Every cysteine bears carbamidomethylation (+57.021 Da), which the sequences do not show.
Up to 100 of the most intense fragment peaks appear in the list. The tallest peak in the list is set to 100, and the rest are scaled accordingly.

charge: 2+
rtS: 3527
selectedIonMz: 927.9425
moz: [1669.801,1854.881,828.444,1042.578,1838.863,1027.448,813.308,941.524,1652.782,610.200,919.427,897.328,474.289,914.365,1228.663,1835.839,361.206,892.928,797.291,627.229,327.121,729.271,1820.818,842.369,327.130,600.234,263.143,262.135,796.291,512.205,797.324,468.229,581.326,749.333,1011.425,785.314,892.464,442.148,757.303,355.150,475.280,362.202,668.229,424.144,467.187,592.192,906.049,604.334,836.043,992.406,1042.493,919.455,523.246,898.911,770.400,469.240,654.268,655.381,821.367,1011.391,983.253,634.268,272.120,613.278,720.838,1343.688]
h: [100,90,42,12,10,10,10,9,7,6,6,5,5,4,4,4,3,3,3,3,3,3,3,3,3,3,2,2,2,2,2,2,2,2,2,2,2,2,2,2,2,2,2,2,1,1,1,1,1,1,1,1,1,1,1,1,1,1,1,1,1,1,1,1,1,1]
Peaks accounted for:
| m/z | ion |
|---|---|
| 262.14 | y2 |
| 327.13 | internal NPD |
| 361.21 | y3 |
| 474.29 | y4 |
| 512.21 | b5 |
| 610.20 | b6-NH3 |
| 627.23 | b6 |
| 785.31 | a7 |
| 796.29 | b7-NH3 |
| 813.31 | b7 |
| 828.44 | y7 |
| 897.33 | b8-NH3 |
| 914.37 | b8 |
| 919.43 | prec-NH3^2+ |
| 941.52 | y8 |
| 1027.45 | b9 |
| 1042.58 | y9 |
| 1228.66 | y10 |
| 1343.69 | y11 |
| 1652.78 | y14-NH3 |
| 1669.80 | y14 |
| 1854.88 | prec |
ID: ANPDNDWTLPQEIVDK
Est. probability: 99%
Modifications: none; Formula: C81H123N21O29; Theoretical neutral mass: 1853.8796 Da; Precursor mass error: -4.9 ppm; Share of listed intensity explained: 80%; Cleavages seen: 9 of 15; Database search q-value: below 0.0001

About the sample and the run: Digestion protease: trypsin.